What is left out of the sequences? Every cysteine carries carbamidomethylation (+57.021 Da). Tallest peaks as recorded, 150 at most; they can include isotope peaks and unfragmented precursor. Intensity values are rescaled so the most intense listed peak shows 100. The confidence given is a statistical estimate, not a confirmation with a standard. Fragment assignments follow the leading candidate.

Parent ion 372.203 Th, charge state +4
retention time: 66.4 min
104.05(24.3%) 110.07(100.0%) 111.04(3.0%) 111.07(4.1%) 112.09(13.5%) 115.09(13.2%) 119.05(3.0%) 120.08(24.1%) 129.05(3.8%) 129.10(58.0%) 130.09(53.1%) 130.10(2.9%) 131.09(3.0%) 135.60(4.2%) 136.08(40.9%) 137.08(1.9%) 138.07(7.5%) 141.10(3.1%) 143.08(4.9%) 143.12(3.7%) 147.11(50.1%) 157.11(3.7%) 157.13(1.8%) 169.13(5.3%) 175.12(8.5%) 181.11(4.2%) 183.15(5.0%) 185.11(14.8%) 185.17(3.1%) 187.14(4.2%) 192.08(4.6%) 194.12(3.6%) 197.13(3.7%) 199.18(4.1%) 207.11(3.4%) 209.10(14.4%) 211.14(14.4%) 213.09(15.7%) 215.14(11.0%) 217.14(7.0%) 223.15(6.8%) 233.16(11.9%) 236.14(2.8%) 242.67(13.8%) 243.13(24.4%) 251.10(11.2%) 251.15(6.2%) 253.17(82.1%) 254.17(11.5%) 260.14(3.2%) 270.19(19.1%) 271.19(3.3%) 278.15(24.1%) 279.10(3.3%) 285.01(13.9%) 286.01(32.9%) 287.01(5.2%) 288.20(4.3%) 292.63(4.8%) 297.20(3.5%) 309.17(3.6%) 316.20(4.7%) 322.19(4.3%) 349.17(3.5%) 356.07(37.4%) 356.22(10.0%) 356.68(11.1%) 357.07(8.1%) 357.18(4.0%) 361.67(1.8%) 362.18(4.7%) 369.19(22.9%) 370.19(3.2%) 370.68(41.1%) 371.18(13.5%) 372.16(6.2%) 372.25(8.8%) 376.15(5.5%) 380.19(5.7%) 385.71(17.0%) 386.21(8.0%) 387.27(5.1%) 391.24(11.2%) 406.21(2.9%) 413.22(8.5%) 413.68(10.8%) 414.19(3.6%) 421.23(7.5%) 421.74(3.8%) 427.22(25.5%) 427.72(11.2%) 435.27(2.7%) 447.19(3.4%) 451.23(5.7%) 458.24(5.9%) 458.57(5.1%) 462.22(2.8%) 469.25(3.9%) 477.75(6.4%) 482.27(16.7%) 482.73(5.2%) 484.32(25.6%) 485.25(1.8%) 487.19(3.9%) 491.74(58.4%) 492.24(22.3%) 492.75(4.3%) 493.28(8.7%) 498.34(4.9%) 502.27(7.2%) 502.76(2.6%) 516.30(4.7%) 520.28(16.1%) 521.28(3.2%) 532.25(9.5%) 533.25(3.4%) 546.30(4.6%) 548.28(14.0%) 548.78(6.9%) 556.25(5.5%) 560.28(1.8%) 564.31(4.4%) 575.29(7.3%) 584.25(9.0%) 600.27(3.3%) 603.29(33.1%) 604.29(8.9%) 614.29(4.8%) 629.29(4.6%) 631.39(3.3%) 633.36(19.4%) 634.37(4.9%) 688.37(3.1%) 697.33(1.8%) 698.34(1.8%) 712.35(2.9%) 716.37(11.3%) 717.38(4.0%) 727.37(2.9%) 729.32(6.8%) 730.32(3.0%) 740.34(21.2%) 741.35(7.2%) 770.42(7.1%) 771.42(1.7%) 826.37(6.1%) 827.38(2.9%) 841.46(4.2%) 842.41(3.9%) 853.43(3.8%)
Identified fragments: {"147.11": "y1 +K", "278.15": "y2 +M", "391.24": "y3 +L", "520.28": "y4 +E", "633.36": "y5 +I", "770.42": "y6 +H", "385.71": "y6^2+", "841.46": "y7 +A", "421.23": "y7^2+", "560.28": "y9^2+ +DY", "406.21": "y10^3+ +P", "458.24": "y11^3+ +R", "270.19": "b2 +IR", "135.60": "b2^2+", "482.27": "b4 +PD", "716.37": "b6 +YA", "853.43": "b7 +H", "427.22": "b7^2+", "548.28": "b9^2+ +IE", "129.10": "y1-H2O", "130.09": "y1-NH3", "260.14": "y2-H2O", "502.27": "y4-H2O", "253.17": "b2-NH3", "175.12": "b3-H2O^2+", "688.37": "a6", "181.11": "int. AH-CO", "209.10": "int. AH", "213.09": "int. PD", "215.14": "int. IE-CO", "223.15": "int. HI-CO", "243.13": "int. IE", "251.10": "int. DY-CO", "251.15": "int. HI", "279.10": "int. DY", "322.19": "int. AHI", "356.22": "int. IEL", "362.18": "int. HIE-H2O", "369.19": "int. RPD", "372.16": "int. YAH", "376.15": "int. PDY", "380.19": "int. HIE", "447.19": "int. PDYA", "451.23": "int. AHIE", "487.19": "int. DYAH", "493.28": "int. HIEL", "532.25": "int. RPDY", "584.25": "int. PDYAH", "104.05": "imm(M)", "110.07": "imm(H)", "112.09": "imm(R-NH3)", "136.08": "imm(Y)", "111.07": "imm(H) iso1", "130.10": "y1-H2O iso1", "131.09": "y1-NH3 iso1", "137.08": "imm(Y) iso1", "254.17": "b2-NH3 iso1", "370.19": "int. RPD iso1", "386.21": "y6^2+ iso1", "421.74": "y7^2+ iso1", "427.72": "b7^2+ iso1", "458.57": "y11^3+ iso1", "521.28": "y4 iso1", "533.25": "int. RPDY iso1", "548.78": "b9^2+ iso1", "634.37": "y5 iso1", "717.38": "b6 iso1", "771.42": "y6 iso1"}
Best match: IRPDYAHIELMK
Confidence: near certain, 99%
Theoretical neutral mass: 1484.7810 Da; Intensity explained: 57%; Bond coverage: 11 of 11; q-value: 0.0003; Measured neutral mass: 1484.783 Da; Residues the ladder does not order: none

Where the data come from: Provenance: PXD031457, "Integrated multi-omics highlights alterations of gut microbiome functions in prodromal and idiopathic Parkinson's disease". Conditions of this sample: organism: human gut metagenome; material: feces. Digestion: trypsin. Instrument of acquisition: Q Exactive HF.